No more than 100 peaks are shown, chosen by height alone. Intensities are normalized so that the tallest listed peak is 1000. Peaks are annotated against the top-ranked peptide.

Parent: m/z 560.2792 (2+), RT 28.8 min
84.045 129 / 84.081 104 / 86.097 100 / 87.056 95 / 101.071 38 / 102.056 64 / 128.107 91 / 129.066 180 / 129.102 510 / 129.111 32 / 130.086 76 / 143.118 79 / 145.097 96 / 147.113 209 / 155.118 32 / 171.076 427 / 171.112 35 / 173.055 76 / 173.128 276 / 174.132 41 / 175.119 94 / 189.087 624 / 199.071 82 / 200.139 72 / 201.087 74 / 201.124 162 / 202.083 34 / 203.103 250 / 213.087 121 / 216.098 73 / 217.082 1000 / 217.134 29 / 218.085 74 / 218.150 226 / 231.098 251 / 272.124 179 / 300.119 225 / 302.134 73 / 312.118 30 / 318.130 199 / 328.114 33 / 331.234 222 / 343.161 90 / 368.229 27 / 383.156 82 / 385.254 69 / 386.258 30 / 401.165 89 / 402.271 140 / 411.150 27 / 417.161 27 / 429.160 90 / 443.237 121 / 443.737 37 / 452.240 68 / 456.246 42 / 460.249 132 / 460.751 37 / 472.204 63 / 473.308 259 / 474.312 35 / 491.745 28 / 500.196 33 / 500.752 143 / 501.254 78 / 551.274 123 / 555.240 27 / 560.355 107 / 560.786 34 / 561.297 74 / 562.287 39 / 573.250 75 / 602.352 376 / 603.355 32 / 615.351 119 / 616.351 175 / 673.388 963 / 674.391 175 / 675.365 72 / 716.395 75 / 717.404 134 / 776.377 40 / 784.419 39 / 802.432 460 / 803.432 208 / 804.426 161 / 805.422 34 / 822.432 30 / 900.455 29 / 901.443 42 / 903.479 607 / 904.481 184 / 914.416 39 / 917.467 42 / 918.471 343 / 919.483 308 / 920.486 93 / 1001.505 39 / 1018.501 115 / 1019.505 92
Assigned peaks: 147.113 (y1+ +K); 218.150 (y2+ +A); 331.234 (y3+ +L); 402.271 (y4+ +A); 473.308 (y5+ +A); 602.352 (y6+ +E); 673.388 (y7+ +A); 802.432 (y8+ +E); 903.479 (y9+ +T); 452.240 (y9++); 1018.501 (y10+ +D); 217.082 (b2+ +TD); 318.130 (b3+ +T); 129.102 (y1-H2O+); 130.086 (y1-NH3+); 200.139 (y2-H2O+); 201.124 (y2-NH3+); 784.419 (y8-H2O+); 443.237 (y9-H2O++); 500.752 (y10-H2O++); 199.071 (b2-H2O+); 300.119 (b3-H2O+); 429.160 (b4-H2O+); 500.196 (b5-H2O+); 189.087 (a2+); 551.274 (parent-H2O++); 201.087 (int. EA); 203.103 (int. TE-CO); 213.087 (int. TE-H2O); 231.098 (int. TE); 272.124 (int. AEA); 302.134 (int. TEA); 343.161 (int. AEAA); 401.165 (int. EAEA); 417.161 (int. DTEA); 84.045 (imm. E-H2O); 84.081 (imm. K-NH3); 86.097 (imm. L/I); 102.056 (imm. E); 218.085 (b2+ isotope); 443.737 (y9-H2O++ isotope); 474.312 (y5+ isotope); 501.254 (y10-H2O++ isotope); 603.355 (y6+ isotope); 674.391 (y7+ isotope); 803.432 (y8+ isotope); 904.481 (y9+ isotope); 1019.505 (y10+ isotope)
Proposed peptide: TDTEAEAALAK
Reliability: almost certain, 99%
Modifications: none; Formula: C46H78N12O20; Precursor error: -1.5 ppm; Backbone bonds with an ion: 10 of 10; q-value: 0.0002; Precursor neutral mass: 1118.544 Da; Order not shown by the fragments: none

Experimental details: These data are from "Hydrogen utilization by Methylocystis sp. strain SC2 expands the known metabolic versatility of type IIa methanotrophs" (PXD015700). The origin of the sample is Methylocystis hydrogenophila. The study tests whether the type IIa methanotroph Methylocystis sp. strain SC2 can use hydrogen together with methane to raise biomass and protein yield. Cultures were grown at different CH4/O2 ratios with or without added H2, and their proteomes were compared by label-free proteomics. Sample conditions: strain: SC2; material: cells. The proteins underwent trypsin digestion. Recorded on Q Exactive.